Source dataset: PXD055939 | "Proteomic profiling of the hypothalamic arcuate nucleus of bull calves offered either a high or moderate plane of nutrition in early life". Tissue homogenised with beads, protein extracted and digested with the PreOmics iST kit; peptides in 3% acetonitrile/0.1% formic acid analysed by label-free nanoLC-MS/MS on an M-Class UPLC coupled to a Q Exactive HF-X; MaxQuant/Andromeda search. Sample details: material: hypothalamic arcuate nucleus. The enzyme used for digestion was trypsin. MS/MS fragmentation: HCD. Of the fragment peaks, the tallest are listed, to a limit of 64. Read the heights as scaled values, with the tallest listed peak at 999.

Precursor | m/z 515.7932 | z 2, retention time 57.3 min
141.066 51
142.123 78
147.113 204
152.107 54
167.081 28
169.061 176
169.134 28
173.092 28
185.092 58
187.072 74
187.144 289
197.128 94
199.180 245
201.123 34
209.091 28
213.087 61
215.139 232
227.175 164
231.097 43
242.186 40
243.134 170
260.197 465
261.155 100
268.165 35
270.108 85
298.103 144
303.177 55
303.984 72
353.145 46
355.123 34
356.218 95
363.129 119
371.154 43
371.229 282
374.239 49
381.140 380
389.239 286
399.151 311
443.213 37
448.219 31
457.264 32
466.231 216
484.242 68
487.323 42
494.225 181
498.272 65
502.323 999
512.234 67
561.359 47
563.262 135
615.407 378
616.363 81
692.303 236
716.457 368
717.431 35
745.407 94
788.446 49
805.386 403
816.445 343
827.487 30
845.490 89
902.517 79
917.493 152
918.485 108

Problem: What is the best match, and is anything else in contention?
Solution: LTAEELLNK, confident

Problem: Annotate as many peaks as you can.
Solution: y(1) = 147.113, a(2) = 187.144, b(2)-H2O = 197.128, b(2) = 215.139, y(2) = 261.155, b(3)-H2O = 268.165, y(3) = 374.239, y(4) = 487.323, y(5) = 616.363, y(6) = 745.407, y(7) = 816.445, y(8) = 917.493
Another precursor seems to contribute: EGETIIELK, 2+, precursor 516.28. Ions: b(2) = 187.072, y(2) = 260.197, y(3) = 389.239, y(4) = 502.323, y(5) = 615.407, y(6) = 716.457, y(8) = 902.517